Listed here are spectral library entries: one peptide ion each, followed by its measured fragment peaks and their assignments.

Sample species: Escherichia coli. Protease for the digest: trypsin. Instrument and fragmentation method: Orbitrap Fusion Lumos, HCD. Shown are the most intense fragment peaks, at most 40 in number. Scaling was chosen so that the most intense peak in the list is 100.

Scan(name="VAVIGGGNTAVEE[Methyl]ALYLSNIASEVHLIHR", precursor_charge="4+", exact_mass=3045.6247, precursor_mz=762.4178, peaks=[(171.113,11,"b2+"),(178.287,30),(270.182,22,"b3+"),(383.266,12,"b4+"),(531.298,7,"y9++"),(606.319,21),(618.343,23),(618.844,30),(641.838,38),(644.862,18,"y11++"),(675.408,6,"y5+"),(683.863,6),(684.365,10),(688.378,56,"y12++"),(698.380,16),(744.921,56,"y13++"),(769.423,6,"b9+"),(779.913,12),(826.453,100,"y14++"),(836.454,7),(840.461,15,"b10+"),(882.995,46,"y15++"),(888.800,10,"y25+++"),(889.134,18,"y25+++ 13C"),(918.514,31,"y16++"),(926.495,11,"y26+++"),(937.473,6),(939.529,11,"b11+"),(990.043,13,"y17++"),(990.547,25,"y8+"),(1044.533,8),(1054.564,21,"y18++"),(1061.589,16,"y9+"),(1068.573,27,"b12+"),(1104.099,11,"y19++"),(1104.601,16,"y19++ 13C"),(1140.119,7),(1235.680,10),(1236.682,14),(1282.669,14,"b14+")])
Est. probability: 0.85